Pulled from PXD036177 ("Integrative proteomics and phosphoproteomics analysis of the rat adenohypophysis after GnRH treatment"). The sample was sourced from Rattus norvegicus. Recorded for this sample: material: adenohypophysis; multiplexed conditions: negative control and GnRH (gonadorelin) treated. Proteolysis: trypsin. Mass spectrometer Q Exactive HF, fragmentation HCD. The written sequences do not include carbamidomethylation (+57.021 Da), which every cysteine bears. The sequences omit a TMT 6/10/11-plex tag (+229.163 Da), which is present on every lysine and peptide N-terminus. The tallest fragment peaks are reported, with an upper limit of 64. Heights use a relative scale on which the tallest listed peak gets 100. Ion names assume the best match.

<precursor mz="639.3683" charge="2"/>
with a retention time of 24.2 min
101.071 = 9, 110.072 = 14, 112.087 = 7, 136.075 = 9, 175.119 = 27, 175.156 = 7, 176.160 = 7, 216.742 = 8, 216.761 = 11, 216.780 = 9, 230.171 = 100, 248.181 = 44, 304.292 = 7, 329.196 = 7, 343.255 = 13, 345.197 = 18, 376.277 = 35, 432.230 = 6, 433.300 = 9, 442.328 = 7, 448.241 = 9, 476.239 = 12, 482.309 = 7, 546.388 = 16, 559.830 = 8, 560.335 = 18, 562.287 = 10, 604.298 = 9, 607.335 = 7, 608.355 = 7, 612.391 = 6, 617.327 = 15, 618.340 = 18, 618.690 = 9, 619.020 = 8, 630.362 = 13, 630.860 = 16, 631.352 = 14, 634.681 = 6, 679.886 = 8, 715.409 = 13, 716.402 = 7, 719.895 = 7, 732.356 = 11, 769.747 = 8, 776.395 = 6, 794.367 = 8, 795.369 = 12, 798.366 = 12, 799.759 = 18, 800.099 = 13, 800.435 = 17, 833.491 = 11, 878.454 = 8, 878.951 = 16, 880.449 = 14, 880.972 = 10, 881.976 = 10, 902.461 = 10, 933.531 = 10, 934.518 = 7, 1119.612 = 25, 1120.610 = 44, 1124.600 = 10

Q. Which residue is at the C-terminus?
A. The residue is lysine (K).

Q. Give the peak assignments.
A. Imm-Q 101.07, whole tag 230.17, b1 345.20, y1 376.28, a2 448.24, b2 476.24, y3 546.39, b3 604.30, prec-H2O++ 630.36, prec-NH3++ 630.86, b4 732.36, b6 902.46

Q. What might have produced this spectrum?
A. DMQQGLK
Reliability: near certain, 98%